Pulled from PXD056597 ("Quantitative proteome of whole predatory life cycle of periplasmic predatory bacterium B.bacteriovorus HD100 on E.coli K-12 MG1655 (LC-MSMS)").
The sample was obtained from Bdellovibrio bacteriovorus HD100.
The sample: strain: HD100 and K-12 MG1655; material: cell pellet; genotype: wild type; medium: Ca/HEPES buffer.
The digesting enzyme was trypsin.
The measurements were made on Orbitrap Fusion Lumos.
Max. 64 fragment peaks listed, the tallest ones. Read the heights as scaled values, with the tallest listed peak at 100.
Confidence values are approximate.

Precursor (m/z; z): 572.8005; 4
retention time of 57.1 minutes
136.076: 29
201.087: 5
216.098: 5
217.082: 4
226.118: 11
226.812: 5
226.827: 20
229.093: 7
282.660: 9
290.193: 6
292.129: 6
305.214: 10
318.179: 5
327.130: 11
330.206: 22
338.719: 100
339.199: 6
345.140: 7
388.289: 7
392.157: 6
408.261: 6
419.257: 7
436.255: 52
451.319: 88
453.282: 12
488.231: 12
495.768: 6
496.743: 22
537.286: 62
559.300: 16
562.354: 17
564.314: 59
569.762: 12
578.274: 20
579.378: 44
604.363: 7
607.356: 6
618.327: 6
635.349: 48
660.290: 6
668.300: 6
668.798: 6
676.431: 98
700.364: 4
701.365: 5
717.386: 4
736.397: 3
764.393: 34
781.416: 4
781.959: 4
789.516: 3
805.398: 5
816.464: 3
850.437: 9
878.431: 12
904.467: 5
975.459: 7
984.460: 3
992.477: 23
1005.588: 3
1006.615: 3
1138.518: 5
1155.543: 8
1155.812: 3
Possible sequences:
1. [TMTpro]-MQAENNYQSELPQK[TMTpro]	50%
2. [TMTpro]-MQAENNYQSEIPQK[TMTpro]	50%
Leucine and isoleucine cannot be told apart here.
Peak identities (first sequence): [(338.72, "y3++"), (676.43, "y3"), (451.32, "y1"), (564.31, "b2"), (436.26, "b1"), (635.35, "b3"), (579.38, "y2"), (764.39, "b4"), (136.08, "imm. Y"), (992.48, "b6"), (330.21, "y3-NH3++"), (562.35, "y2-NH3"), (878.43, "b5"), (327.13, "QSE-H2O internal"), (226.12, "PQ internal"), (305.21, "whole tag"), (850.44, "a5"), (1155.54, "b7"), (345.14, "QSE internal"), (975.46, "b6-NH3"), (229.09, "NN internal"), (292.13, "YQ internal"), (618.33, "b3-NH3"), (607.36, "a3"), (290.19, "y2++"), (408.26, "a1"), (392.16, "NNY internal"), (216.10, "QS internal"), (1138.52, "b7-NH3"), (201.09, "AE internal"), (217.08, "SE internal"), (1005.59, "y6"), (736.40, "a4"), (789.52, "y4")]